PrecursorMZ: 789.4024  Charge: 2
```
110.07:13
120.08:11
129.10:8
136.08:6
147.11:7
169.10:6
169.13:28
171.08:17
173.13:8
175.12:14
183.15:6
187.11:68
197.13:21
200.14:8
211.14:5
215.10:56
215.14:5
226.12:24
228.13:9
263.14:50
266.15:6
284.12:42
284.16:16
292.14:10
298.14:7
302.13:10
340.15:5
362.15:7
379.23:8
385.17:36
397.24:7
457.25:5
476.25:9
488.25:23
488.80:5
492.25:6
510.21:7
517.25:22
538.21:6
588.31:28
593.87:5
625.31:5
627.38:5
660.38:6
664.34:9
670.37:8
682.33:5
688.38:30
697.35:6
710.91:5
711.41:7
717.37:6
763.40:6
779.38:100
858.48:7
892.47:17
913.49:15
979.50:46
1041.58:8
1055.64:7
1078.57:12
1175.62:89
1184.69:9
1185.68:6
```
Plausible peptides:
- DVSTPVSLPGHPQPF: high
Formula: C72H108N18O22 | Calculated mass: 1576.7886 Da | Precursor mass error: +1.1 ppm | Backbone bonds with an ion: 11 of 14 | Protein's organism: Homo sapiens | Order not shown by the fragments: D1-V2, P12-Q13, P14-F15
Labelled peaks:
110.07  H immonium
120.08  F immonium
169.13  int. PV-CO
183.15  int. LP-CO
187.11  a2
197.13  int. PV
211.14  int. LP
215.10  b2
226.12  int. PQ
263.14  y2
266.15  int. PVS-H2O
284.12  b3-H2O
284.16  int. PVS
292.14  int. PGH
302.13  b3
385.17  b4-H2O
397.24  int. PVSL
488.25  y4
517.25  int. PGHPQ
588.31  y11++
625.31  y5
682.33  y6
779.38  y7
892.47  y8
979.50  y9
1078.57  y10
1175.62  y11

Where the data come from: Sample: Homo sapiens. The sample: material: peripheral blood mononuclear cell nuclear extract; treatment: none (nuclear proteome); extract: nuclear extract, FASP digest; method: label-free, SAX fractionation; fraction: SAX pH 11. Fragmented by HCD.